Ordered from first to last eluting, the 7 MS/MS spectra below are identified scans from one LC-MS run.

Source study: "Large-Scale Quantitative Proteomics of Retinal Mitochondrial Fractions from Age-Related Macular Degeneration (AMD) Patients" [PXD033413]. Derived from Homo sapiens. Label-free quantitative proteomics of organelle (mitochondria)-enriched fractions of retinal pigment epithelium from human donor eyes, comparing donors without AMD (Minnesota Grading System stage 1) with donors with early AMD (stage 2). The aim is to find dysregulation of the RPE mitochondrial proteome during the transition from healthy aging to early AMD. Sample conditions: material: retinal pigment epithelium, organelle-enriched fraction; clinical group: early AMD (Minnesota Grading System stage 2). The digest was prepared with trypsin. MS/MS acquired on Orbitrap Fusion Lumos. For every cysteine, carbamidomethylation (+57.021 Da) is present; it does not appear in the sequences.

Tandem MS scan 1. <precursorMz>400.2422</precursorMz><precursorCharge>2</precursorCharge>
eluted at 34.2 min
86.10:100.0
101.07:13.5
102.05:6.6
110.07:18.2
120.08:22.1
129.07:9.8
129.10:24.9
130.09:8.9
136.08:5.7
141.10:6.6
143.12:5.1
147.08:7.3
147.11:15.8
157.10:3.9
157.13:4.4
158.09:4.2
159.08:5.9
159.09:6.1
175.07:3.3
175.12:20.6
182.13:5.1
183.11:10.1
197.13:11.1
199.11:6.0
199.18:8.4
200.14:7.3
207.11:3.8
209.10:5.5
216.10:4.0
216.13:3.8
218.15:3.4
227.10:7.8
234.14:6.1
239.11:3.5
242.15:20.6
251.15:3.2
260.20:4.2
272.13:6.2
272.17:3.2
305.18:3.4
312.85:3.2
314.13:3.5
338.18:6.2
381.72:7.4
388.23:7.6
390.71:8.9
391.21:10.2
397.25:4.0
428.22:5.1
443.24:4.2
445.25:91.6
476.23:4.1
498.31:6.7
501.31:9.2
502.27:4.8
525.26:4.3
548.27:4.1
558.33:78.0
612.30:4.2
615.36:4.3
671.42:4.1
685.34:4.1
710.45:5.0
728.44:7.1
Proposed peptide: AGIIGVNR (0.99)
Chemical formula: C34H62N12O10
Explained intensity: 56%
From protein: Clathrin heavy chain 1 (CLTC, Q00610)
Residues whose order the peaks leave open: V6-N7
Ion assignments: 86.10 Imm-L/I, 101.07 a2, 129.07 b2, 129.10 int. GV-28, 157.10 int. GV, 158.09 y1-17, 175.12 y1, 242.15 b3, 272.13 y2-17, 388.23 y3, 428.22 y4-17, 445.25 y4, 558.33 y5, 671.42 y6, 728.44 y7

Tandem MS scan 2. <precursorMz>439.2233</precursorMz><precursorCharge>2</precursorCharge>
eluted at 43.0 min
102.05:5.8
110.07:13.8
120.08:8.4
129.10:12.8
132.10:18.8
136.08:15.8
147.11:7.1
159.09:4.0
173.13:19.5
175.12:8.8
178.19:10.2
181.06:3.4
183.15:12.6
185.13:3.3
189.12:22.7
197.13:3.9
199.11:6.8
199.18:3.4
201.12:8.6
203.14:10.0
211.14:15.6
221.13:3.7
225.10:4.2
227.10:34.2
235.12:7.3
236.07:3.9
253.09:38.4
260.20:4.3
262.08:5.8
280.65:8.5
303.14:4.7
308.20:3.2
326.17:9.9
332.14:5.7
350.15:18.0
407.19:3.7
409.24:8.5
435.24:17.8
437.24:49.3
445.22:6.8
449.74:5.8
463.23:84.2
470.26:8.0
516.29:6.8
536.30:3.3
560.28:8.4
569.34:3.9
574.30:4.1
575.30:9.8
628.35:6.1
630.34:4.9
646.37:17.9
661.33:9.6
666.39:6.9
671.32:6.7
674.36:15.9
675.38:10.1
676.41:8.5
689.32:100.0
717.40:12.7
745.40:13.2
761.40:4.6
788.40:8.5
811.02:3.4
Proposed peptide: DHPLPEVA (0.98)
Chemical formula: C39H60N10O13
Explained intensity: 52%
From protein: Cytochrome c oxidase subunit 4 isoform 1, mitochondrial (COX4I1, P13073)
Residues whose order the peaks leave open: D1-H2
Ion assignments: 102.05 Imm-E, 110.07 Imm-H, 189.12 y2, 225.10 a2, 253.09 b2, 280.65 b5^2, 308.20 int. PLP, 326.17 int. PEV, 332.14 b3-18, 350.15 b3, 435.24 a4, 437.24 int. PLPE, 445.22 b4-18, 463.23 b4, 560.28 b5, 661.33 a6, 671.32 b6-18, 689.32 b6, 788.40 b7

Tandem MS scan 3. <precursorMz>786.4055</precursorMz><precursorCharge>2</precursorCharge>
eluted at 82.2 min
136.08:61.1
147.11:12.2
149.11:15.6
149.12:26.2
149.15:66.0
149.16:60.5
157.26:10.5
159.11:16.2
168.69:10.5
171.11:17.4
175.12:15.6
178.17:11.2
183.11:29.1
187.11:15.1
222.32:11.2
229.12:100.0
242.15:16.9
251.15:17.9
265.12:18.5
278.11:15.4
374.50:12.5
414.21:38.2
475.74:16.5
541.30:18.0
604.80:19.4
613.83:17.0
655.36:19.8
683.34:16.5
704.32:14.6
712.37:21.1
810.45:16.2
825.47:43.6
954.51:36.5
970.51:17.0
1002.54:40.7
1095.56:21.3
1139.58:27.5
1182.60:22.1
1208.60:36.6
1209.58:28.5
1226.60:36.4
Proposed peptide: LYHIQGIEGQSVEV (0.99)
Chemical formula: C70H110N18O23
Explained intensity: 52%
From protein: Alpha-mannosidase 2 (MAN2A1, Q16706)
Residues whose order the peaks leave open: L1-H3, I4-Q5, G9-Q10, V12-V14
Ion assignments: 136.08 Imm-Y, 159.11 int. SV-28, 171.11 int. GI, 187.11 int. SV, 229.12 y2-18, 242.15 int. IQ, 251.15 int. HI, 414.21 b3, 604.80 b11-18^2, 655.36 b5, 712.37 b6, 825.47 b7, 954.51 b8, 1139.58 b10, 1208.60 b11-18, 1209.58 b11-17, 1226.60 b11

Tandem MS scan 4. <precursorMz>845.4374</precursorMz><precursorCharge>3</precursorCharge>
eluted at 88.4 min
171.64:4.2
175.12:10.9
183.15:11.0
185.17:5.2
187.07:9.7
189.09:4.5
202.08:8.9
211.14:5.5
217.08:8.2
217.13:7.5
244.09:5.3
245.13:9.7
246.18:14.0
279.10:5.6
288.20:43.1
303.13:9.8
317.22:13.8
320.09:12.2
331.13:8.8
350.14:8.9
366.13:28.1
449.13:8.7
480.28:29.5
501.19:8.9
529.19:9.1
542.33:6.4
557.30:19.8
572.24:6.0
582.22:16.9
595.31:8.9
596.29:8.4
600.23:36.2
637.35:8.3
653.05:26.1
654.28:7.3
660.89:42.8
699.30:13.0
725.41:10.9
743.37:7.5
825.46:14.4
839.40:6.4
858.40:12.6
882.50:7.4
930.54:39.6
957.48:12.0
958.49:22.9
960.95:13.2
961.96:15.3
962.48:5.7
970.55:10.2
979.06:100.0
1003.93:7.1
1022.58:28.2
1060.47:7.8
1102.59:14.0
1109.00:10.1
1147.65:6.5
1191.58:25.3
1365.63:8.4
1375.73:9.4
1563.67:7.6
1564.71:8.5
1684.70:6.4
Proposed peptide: SGGECSPPLTVEPPVRPLSATLNR (0.90)
Chemical formula: C108H180N32O36S
Explained intensity: 37%
From protein: Transport and Golgi organization protein 1 homolog (MIA3, Q5JRA6)
Residues whose order the peaks leave open: S1-G3, P8-L9, T10-V11, P13-N23
Ion assignments: 175.12 y1, 202.08 b3, 244.09 int. GGE, 303.13 a4, 331.13 b4, 557.30 y5-17, 637.35 int. PPLTVE, 660.89 y12^2, 725.41 y13^2, 825.46 y15^2, 930.54 y17^2, 970.55 y18-17^2, 979.06 y18^2, 1022.58 y19^2, 1102.59 y20^2

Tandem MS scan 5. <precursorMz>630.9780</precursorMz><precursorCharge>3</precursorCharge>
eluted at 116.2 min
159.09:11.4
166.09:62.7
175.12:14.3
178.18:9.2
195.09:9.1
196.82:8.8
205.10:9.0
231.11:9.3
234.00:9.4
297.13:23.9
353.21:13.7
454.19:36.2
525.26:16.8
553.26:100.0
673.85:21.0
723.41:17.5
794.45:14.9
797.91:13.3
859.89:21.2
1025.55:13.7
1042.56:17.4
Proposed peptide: GAGHMVPTDKPLAAFTMF (0.90)
Chemical formula: C86H131N21O23S2
Explained intensity: 66%
From protein: Lysosomal protective protein (CTSA, P10619)
Residues whose order the peaks leave open: G1-M5, P7-D9, K10-A14, F15-T16
Ion assignments: 166.09 y1, 195.09 int. GH, 297.13 y2, 454.19 b5, 525.26 a6, 553.26 b6, 673.85 b14^2, 797.91 b16^2, 1025.55 y9

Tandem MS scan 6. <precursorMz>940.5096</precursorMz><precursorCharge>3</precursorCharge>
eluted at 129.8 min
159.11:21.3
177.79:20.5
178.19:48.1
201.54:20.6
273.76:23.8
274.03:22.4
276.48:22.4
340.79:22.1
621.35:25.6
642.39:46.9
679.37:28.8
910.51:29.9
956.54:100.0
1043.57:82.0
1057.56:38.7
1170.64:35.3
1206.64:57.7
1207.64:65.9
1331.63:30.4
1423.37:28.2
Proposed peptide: KVSVVEPGNFIAATSLYSPESIQAIAK (0.90)
Chemical formula: C128H207N31O40
Explained intensity: 63%
From protein: D-beta-hydroxybutyrate dehydrogenase, mitochondrial (BDH1, Q02338)
Residues whose order the peaks leave open: K1-E6, P7-N9, A13-L16, P19-K27
Ion assignments: 621.35 b12^2, 642.39 b6, 910.51 b9, 956.54 y9, 1043.57 y10, 1057.56 b10, 1170.64 b11, 1206.64 y11, 1207.64 y11 isotope

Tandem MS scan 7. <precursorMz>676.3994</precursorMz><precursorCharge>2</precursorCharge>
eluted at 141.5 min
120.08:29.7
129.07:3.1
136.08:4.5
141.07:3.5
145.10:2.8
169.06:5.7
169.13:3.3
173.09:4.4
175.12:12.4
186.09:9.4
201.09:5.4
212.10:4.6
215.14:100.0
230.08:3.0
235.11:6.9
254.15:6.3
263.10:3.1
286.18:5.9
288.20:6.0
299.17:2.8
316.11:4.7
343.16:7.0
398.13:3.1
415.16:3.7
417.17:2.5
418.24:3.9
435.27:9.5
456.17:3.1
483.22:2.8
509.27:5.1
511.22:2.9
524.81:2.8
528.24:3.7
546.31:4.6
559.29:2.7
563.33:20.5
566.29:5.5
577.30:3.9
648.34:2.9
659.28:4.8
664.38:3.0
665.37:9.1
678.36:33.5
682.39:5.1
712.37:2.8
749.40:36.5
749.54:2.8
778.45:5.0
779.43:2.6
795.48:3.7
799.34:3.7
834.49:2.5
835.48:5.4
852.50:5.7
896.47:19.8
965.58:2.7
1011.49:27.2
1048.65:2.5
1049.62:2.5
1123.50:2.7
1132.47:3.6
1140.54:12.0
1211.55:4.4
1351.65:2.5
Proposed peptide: QLGNLGVLGITAPV (0.99)
Chemical formula: C61H106N16O18
Explained intensity: 30%
From protein: Isovaleryl-CoA dehydrogenase, mitochondrial (IVD, P26440)
Residues whose order the peaks leave open: Q1-G3, N4-V7, P13-V14
Ion assignments: 215.14 y2, 286.18 y3, 299.17 b3, 509.27 b5-17, 566.29 b6-17, 664.38 b7-18, 665.37 b7-17, 682.39 b7, 778.45 b8-17, 795.48 b8, 834.49 b9-18, 852.50 b9, 965.58 b10